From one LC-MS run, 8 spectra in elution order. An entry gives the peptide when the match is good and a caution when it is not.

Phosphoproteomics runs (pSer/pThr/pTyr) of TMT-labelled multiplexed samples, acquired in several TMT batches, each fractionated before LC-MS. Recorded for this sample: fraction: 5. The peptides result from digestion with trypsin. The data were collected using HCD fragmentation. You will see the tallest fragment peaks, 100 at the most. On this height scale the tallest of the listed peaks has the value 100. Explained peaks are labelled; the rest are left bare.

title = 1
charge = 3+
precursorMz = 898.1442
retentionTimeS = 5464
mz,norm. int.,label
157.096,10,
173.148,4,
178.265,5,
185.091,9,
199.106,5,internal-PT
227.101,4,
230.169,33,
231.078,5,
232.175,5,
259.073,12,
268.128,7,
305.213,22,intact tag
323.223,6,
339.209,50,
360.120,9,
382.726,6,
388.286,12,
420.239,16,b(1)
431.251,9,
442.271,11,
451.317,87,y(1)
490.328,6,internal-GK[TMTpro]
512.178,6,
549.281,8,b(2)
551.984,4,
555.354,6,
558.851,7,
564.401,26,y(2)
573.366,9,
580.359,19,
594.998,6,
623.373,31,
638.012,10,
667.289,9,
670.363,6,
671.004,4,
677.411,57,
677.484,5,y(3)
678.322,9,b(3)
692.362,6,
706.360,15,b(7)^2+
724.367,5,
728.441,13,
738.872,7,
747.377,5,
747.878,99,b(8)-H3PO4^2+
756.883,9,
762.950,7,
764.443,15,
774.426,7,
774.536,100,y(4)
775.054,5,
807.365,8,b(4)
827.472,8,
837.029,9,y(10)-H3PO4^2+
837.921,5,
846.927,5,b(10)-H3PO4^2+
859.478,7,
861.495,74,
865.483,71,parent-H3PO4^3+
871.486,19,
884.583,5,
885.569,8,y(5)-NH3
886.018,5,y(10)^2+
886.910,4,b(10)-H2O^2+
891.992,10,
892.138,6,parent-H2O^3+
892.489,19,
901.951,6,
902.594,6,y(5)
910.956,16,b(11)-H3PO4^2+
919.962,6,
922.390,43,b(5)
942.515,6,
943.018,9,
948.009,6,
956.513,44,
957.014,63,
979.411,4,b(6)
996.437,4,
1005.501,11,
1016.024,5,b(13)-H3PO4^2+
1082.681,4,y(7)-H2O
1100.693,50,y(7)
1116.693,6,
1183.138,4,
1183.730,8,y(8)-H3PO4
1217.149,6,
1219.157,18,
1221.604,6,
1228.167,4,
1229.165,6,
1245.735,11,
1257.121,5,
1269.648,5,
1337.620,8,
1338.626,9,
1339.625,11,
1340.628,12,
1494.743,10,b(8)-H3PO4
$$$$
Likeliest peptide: [TMTpro]-DEEEDGK[TMTpro]T[Phospho]PTQPLLK[TMTpro]
Match probability: 0.99

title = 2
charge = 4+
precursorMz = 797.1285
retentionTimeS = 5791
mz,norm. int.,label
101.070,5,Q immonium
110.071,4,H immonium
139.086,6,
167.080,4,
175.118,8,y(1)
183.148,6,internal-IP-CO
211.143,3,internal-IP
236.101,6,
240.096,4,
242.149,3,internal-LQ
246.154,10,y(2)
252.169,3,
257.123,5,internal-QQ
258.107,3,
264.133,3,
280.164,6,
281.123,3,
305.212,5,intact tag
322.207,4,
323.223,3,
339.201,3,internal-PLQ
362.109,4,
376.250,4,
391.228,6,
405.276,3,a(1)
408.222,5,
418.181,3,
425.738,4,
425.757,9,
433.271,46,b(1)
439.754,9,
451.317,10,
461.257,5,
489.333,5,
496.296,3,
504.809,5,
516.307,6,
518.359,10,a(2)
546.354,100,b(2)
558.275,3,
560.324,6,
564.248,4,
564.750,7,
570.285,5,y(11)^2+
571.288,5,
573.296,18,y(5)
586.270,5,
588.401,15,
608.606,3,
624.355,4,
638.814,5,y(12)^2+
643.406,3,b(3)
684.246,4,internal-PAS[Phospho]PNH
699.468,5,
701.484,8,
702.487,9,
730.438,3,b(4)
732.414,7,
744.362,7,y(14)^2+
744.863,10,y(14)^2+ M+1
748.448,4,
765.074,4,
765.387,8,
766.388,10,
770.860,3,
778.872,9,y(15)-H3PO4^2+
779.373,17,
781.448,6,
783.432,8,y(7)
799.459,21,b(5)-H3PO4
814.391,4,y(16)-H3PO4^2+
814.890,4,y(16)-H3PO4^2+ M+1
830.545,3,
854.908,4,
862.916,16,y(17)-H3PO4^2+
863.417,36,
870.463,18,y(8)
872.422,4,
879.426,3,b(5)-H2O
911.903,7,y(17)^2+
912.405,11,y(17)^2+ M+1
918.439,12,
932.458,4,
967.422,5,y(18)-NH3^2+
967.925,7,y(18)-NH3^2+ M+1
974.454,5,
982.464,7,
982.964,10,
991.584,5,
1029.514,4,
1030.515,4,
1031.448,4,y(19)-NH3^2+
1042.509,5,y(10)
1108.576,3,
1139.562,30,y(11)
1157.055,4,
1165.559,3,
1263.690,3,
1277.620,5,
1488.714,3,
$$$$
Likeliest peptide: [TMTpro]-QIPSS[Phospho]PLQQPAS[Phospho]PNHPGDSPLPTEAR
Match probability: 0.98

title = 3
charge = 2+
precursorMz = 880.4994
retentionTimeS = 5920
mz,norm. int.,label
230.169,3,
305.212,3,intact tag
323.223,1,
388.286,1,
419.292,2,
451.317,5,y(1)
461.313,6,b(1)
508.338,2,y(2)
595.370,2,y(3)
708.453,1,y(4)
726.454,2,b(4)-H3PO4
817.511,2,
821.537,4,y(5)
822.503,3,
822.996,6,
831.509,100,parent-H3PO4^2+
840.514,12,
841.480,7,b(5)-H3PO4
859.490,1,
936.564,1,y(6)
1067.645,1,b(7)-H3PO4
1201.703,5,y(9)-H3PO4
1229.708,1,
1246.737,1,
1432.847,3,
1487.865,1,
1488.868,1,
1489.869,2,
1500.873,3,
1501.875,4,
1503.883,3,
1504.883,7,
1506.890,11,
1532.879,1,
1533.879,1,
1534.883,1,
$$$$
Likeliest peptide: [TMTpro]-RPVS[Phospho]DLLSGK[TMTpro]
Match probability: 0.98

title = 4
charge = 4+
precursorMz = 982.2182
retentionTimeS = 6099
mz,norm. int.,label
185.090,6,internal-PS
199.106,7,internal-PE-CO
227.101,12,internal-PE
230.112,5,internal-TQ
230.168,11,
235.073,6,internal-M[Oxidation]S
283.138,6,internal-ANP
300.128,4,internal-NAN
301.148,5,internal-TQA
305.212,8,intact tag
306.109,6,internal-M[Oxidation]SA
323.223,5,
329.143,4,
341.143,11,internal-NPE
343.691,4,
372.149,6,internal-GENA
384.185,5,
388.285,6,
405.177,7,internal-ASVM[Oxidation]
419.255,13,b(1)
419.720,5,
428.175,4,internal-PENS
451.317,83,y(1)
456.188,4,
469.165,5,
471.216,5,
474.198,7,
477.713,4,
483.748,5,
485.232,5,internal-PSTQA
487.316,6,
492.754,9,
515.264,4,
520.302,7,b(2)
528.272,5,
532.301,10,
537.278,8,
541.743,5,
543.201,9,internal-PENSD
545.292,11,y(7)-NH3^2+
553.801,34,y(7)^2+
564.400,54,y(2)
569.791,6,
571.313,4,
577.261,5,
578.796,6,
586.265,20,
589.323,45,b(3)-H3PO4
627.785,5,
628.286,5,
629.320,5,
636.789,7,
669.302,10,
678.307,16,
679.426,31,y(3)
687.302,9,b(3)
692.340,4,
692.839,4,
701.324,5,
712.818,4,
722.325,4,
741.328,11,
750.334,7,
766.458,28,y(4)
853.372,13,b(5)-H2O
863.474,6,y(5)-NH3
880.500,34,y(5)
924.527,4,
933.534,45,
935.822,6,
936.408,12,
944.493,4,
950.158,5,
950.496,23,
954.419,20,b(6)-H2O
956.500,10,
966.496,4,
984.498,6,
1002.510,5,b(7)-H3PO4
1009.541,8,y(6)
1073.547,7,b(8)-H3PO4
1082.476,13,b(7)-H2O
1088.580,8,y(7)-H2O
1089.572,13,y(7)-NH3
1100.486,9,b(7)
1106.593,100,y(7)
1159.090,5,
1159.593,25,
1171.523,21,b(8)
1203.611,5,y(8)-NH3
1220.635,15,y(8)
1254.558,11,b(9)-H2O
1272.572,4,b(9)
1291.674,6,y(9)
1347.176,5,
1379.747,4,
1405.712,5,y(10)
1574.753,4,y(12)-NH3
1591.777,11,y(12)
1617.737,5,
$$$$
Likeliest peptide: [TMTpro]-NTS[Phospho]PSTQATTSGVGASVM[Oxidation]SAVGENANPENSDLK[TMTpro]
Match probability: 0.98

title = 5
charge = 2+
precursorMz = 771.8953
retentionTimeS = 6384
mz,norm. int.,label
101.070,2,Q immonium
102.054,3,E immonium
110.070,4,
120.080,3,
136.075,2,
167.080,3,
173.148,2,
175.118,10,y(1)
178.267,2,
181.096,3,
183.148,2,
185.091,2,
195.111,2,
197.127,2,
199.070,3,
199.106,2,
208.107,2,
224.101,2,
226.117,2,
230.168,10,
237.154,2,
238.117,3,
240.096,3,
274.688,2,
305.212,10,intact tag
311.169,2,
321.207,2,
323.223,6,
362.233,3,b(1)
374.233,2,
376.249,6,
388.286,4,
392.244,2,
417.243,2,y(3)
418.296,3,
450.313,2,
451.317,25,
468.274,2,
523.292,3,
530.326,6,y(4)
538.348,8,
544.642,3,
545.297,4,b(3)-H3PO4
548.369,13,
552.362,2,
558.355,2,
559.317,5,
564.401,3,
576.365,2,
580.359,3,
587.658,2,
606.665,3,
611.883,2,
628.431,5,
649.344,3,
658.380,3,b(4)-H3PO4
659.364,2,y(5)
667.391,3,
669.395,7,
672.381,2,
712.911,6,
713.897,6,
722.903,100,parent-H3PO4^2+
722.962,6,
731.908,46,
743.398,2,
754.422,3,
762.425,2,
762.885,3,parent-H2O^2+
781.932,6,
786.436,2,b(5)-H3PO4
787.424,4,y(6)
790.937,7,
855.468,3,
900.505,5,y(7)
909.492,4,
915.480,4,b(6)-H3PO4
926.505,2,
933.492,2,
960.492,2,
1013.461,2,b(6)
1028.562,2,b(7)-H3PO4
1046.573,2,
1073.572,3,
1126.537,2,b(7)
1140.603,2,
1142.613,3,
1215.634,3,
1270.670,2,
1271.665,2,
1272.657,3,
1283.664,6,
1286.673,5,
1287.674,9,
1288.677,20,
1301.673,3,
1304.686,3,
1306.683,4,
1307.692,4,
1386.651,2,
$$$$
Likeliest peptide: [TMTpro]-GNS[Phospho]LQEILER
Match probability: 0.90

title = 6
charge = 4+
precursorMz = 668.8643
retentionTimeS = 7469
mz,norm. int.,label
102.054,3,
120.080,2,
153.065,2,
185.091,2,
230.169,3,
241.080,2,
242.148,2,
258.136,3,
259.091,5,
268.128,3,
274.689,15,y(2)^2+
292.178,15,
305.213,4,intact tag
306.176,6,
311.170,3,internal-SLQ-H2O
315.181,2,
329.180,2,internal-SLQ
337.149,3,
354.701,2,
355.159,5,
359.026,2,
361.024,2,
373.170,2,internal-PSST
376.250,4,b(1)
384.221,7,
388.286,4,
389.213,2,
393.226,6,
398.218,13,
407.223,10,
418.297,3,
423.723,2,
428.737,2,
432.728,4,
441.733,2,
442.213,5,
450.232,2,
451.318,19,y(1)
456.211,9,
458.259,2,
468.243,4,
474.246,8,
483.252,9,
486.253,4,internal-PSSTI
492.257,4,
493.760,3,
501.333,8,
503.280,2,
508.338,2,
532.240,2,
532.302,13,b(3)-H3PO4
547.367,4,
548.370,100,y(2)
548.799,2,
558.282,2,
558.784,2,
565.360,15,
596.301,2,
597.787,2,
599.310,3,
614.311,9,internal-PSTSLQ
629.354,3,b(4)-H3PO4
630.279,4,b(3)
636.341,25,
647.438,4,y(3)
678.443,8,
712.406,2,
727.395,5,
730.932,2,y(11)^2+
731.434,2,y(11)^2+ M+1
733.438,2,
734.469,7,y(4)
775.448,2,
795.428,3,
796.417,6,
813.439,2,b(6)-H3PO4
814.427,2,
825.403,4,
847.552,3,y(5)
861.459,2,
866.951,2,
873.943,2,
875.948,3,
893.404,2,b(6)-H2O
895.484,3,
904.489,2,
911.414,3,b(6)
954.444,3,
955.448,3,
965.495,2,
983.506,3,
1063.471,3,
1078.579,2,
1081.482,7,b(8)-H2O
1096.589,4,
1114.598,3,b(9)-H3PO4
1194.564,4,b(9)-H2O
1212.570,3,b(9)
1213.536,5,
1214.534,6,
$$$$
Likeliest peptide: [TMTpro]-ASS[Phospho]PPSSTIPSTSLQLSVPK[TMTpro]
Match probability: 0.80
Could also be: [TMTpro]-AS[Phospho]SPPSSTIPSTSLQLSVPK[TMTpro] [0.15]
Same sequence; the site is what is uncertain.

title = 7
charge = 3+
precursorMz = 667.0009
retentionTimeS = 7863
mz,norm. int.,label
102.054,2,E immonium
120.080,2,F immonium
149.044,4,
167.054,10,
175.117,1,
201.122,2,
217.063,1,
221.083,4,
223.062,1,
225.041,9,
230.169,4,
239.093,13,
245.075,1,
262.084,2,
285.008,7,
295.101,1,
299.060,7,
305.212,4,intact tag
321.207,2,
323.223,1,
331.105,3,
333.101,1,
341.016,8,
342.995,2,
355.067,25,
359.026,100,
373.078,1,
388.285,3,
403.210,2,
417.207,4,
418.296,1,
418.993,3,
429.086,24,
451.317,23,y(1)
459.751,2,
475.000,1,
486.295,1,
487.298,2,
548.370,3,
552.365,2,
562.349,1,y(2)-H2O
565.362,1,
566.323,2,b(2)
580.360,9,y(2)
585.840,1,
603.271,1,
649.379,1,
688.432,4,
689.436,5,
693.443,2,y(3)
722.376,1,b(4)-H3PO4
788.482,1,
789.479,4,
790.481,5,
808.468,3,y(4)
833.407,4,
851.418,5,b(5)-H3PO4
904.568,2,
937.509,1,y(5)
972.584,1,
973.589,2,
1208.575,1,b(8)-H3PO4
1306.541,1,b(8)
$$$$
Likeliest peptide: [TMTpro]-NFSS[Phospho]EIEDLEK[TMTpro]
Match probability: 0.50
Could also be: [TMTpro]-NFS[Phospho]SEIEDLEK[TMTpro] [0.35]
Same sequence; the site is what is uncertain.

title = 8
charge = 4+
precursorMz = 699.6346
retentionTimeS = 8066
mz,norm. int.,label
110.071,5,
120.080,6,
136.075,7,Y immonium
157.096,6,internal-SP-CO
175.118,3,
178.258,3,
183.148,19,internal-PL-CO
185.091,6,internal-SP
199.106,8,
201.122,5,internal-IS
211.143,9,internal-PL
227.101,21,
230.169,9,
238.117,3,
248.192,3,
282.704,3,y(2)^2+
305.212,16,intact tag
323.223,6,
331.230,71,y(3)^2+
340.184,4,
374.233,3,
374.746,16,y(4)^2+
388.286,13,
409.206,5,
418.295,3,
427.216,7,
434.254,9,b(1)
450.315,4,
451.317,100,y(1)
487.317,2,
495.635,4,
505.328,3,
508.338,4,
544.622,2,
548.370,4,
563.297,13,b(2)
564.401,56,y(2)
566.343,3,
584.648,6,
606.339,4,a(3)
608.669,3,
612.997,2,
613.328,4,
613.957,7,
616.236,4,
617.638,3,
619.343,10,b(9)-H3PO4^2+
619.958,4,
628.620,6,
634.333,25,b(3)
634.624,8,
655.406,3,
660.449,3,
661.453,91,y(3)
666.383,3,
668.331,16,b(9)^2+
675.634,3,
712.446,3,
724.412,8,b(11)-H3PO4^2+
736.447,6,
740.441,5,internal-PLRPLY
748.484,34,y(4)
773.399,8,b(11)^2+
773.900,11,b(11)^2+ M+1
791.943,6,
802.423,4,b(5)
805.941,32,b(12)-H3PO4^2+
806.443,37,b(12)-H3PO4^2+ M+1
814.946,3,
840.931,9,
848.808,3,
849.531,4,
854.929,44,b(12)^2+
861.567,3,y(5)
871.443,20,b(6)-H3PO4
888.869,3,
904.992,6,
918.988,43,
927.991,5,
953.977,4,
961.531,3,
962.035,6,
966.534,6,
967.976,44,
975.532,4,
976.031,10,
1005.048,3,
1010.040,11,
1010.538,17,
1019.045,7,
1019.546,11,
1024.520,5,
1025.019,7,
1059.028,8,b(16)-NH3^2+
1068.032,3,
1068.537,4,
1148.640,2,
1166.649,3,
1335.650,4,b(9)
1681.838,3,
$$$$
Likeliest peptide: [TMTpro]-EEAPAS[Phospho]PLRPLYPQISPLK[TMTpro] at M+1
Match probability: 0.90